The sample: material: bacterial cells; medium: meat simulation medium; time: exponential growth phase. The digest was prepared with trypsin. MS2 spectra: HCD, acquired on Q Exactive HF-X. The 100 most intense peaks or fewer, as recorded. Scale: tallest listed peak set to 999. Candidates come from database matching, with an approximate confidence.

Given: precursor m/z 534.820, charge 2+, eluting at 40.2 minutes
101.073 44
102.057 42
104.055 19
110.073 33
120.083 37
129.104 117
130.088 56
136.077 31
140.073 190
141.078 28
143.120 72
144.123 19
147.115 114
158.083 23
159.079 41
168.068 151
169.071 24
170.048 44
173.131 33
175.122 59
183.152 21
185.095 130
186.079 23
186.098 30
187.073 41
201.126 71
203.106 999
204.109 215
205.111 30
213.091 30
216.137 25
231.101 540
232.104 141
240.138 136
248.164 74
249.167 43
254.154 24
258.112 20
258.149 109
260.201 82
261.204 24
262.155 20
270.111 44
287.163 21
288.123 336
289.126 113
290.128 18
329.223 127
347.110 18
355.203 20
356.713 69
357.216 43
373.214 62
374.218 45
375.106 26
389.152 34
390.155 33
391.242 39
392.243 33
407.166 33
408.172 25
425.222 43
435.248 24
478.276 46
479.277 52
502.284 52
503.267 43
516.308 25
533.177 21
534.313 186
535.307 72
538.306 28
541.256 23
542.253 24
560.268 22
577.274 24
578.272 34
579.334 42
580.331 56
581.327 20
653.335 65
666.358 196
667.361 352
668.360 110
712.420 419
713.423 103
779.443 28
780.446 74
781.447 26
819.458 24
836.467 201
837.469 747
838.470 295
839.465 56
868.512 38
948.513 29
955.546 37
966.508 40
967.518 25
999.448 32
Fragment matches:
  712.420 y6
  240.138 b3-H2O
  258.149 b3
  713.423 y6 isotope
  201.126 b2
  356.713 y6^2+
  175.122 y1
  502.284 y4
  478.276 y9^2+
  357.216 y6^2+ isotope
  868.512 y8
  955.546 y9
  173.131 a2
Suggested sequence: ISGVPIVNNR (prob. 0.99)
Modified residues: none; Chemical formula: C46H81N15O14; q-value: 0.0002
Likely co-fragmented peptide: TEGISTSMIK [z=2] - y1 147.115, b2 231.101, y2 260.201, b3 288.123, y3 391.242, y6 666.358, y7 779.443, y8 836.467